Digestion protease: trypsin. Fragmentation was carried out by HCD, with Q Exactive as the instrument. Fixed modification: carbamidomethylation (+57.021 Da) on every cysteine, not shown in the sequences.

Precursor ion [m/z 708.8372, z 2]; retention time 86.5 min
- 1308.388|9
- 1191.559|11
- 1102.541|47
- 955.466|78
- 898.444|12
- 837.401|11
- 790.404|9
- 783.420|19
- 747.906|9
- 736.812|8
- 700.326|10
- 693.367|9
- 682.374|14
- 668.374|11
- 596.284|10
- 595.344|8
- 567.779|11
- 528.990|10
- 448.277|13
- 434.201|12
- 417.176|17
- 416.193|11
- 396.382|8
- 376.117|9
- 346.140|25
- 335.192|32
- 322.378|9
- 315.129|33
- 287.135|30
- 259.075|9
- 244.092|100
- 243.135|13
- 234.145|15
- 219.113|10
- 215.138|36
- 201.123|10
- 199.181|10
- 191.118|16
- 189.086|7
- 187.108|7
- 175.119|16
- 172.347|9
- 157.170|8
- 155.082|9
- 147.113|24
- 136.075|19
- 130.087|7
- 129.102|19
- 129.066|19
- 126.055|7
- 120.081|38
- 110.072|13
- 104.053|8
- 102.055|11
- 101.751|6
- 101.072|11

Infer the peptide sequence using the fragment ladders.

Precursor m/z 708.8372 at 2+ works out to 1415.660 Da neutral mass.

In the y series, reading runs from the C-terminus and begins at water plus a proton (19.018):
y1 147.113: +128.095 = K
y2 234.145: +87.032 = S
y3 335.192: +101.047 = T
y4 448.277: +113.085 = L/I
y5 595.344: +147.067 = F
y6 682.374: +87.030 = S
y7 783.420: +101.046 = T
y8 898.444: +115.024 = D
y9 955.466: +57.022 = G
y10 1102.541: +147.075 = F
Spacing between the final y ion and MH+: 314.13 = tentatively Q + W, order unknown

b ions in order from the N-terminus, measured from a proton (1.007):
b ion 129.066: +128.059 = tentatively Q, or A + G, order unknown
b ion 244.092: +115.026 = D
b ion 315.129: +71.037 = A

So far the sequence reads <128.059>DAFGDTSFLTSK, with masses in place of the unread parts. Each L may be isoleucine.

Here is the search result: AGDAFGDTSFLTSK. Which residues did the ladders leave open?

128.059 Da is AG, whose residues add up to 128.059.
Peptide mass: 1415.657 Da (calculated).

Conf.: confident, 99%
Peak identities: 101.072 = a2 | 120.081 = imm. F | 129.066 = b2 | 129.102 = y1-18 | 130.087 = y1-17 | 147.113 = y1 | 189.086 = int TS | 191.118 = int AF-28 | 215.138 = int LT | 219.113 = int AF | 234.145 = y2 | 244.092 = b3 | 287.135 = a4 | 315.129 = b4 | 335.192 = y3 | 448.277 = y4 | 595.344 = y5 | 682.374 = y6 | 700.326 = p-17(2+) | 783.420 = y7 | 898.444 = y8 | 955.466 = y9 | 1102.541 = y10